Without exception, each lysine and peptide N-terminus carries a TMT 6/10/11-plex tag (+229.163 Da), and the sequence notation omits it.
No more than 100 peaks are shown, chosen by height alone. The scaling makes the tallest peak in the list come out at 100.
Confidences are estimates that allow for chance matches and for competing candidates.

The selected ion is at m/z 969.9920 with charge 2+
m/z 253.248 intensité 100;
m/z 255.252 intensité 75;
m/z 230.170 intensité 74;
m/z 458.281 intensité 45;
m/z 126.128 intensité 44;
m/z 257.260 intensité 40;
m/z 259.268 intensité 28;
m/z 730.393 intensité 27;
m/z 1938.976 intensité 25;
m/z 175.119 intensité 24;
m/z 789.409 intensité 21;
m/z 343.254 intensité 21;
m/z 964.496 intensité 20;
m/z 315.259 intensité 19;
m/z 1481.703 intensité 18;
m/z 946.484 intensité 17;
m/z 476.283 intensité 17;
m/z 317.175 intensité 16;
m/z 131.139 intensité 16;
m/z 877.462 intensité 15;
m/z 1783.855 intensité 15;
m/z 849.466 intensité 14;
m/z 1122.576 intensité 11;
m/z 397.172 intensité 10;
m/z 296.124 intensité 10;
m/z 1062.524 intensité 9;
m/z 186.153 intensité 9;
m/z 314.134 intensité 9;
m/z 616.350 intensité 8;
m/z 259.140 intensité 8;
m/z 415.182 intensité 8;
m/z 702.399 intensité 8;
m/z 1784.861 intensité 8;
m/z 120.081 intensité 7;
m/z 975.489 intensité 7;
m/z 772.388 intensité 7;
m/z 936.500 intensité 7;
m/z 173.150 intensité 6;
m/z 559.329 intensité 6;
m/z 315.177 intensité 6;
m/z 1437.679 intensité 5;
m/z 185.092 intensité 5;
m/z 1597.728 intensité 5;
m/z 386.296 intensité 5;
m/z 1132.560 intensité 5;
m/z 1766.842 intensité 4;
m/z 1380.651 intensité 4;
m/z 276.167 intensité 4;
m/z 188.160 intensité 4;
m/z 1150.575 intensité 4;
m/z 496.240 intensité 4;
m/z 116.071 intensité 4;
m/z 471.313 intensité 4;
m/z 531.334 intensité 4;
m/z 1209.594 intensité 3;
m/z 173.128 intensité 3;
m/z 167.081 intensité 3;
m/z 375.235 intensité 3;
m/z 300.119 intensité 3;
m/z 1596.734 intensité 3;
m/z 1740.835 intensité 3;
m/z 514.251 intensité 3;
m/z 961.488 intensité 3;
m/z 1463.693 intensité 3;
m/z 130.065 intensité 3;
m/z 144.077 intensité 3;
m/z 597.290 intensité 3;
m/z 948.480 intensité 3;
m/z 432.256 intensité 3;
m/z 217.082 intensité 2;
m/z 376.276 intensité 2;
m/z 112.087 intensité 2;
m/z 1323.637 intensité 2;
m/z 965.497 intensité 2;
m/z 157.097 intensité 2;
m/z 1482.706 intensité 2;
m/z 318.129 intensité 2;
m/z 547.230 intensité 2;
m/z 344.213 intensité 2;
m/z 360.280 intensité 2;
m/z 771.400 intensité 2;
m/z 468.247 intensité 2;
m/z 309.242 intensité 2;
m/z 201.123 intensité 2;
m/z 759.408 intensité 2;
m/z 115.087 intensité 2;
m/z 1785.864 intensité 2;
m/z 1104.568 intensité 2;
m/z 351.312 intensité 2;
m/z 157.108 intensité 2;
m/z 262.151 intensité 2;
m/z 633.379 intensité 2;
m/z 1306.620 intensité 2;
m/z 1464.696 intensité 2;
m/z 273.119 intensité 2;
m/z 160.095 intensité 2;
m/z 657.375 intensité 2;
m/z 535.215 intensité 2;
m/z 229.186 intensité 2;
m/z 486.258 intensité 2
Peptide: LDTGNFSWPSETVTR
Match probability: 0.99
Alternative assignments: none
Modified residues: only the fixed ones
Calculated monoisotopic mass: 1937.9686 Da
Error: +0.4 ppm
Share of listed intensity explained: 58%
Protein: 40S ribosomal protein S8 (KIW84_046117, A0A9D4XLY2)
Order not fixed by the main ion series: P9-E11
Peaks accounted for:
R-NH3 immonium 112.09
F immonium 120.08
reporter ion 126.13
reporter ion 131.14
y1-H2O 157.11
y1 175.12
tag ion 230.17
y2-NH3 259.14
TGN internal 273.12
y2 276.17
PSE-H2O internal 296.12
SET-H2O internal 300.12
PSE internal 314.13
a1 315.26
SET internal 318.13
b1 343.25
y3 375.24
PSET internal 415.18
b2 458.28
y4 476.28
PSETV internal 514.25
a3 531.33
b3 559.33
b4 616.35
a5 702.40
b5 730.39
y7-H2O 771.40
y7-NH3 772.39
y7 789.41
a6 849.47
b6 877.46
a7 936.50
b7-H2O 946.48
b7 964.50
b7 isotope 965.50
y8 975.49
y9 1062.52
a8 1122.58
b8-H2O 1132.56
b8 1150.58
y10 1209.59
y11 1323.64
y12 1380.65
b11 1463.69
b11 isotope 1464.70
y13 1481.70
y13 isotope 1482.71
y14 1596.73
y14 isotope 1597.73
prec 1938.98

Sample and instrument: Sample source (organism): Lathyrus oleraceus subsp. oleraceus. Sample conditions: material: seed protein isolate. Proteins were proteolysed with trypsin. Which instrument? Q Exactive.